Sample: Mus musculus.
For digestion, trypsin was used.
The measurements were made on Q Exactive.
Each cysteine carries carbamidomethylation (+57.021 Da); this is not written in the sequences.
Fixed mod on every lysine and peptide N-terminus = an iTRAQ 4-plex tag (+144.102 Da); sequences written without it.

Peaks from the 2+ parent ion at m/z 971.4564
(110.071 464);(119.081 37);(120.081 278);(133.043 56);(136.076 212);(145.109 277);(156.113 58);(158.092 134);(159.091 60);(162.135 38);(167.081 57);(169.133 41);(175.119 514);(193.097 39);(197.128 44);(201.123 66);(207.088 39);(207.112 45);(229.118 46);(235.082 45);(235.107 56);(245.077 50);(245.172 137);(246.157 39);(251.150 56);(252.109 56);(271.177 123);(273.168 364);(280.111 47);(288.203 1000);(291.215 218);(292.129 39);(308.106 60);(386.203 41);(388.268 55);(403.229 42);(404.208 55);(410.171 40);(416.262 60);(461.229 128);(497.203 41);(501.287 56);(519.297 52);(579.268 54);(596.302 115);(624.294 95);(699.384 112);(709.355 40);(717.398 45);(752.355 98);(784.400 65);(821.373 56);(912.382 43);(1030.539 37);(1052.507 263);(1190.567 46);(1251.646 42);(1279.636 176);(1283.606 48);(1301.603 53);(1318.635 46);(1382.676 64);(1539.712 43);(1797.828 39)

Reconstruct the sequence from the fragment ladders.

With a charge of 2+, the precursor at m/z 971.4564 amounts to 1940.898 Da as a neutral molecule.

y series, read from the C-terminus, beginning at water plus a proton (19.018):
y1 175.119: +156.101 = R
y2 288.203: +113.084 = L/I
y3 403.229: +115.026 = D
y? 784.400: +381.171 = residues not identified by this step
y? 1030.539: +246.139 = a gap that could be F + V
y? 1190.567: +160.028 = C(+57.02)
y? 1318.635: +128.068 = Q
Gap from the last y ion to MH+: 623.27 = residues not identified by this step

b series, reading in from the N-terminus, initial value a proton (1.007):
b1 273.168: +272.161 = Q with the terminal +144.10
b2 404.208: +131.040 = M
b3 461.229: +57.021 = G
b4 624.294: +163.065 = Y
b5 752.355: +128.061 = Q
b6 912.382: +160.027 = C(+57.02)

These steps get as far as QMGYQC{246.139}{381.171}DLR, leaving the gaps open. I and L are not distinguished.

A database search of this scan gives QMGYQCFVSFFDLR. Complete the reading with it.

246.139: FV, 246.137 by calculation
381.171: SFF, 381.169 by calculation
Whole peptide: calculated 1940.904 Da, measured 1940.898.

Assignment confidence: 99%
Assigned peaks: 120.081 [immonium F], 133.043 [immonium C(cam)], 136.076 [immonium Y], 145.109 [intact tag], 158.092 [y1-NH3], 175.119 [y1], 201.123 [int. DL-CO], 207.112 [int. SF-CO], 229.118 [int. DL], 235.107 [int. SF], 245.172 [a1], 271.177 [y2-NH3], 273.168 [b1], 280.111 [int. CF-CO], 288.203 [y2], 292.129 [int. YQ], 308.106 [int. CF], 403.229 [y3], 404.208 [b2], 410.171 [int. FFD], 461.229 [b3], 497.203 [int. SFFD], 596.302 [a4], 624.294 [b4], 752.355 [b5], 784.400 [y6], 912.382 [b6], 1030.539 [y8], 1190.567 [y9], 1301.603 [y10-NH3], 1318.635 [y10]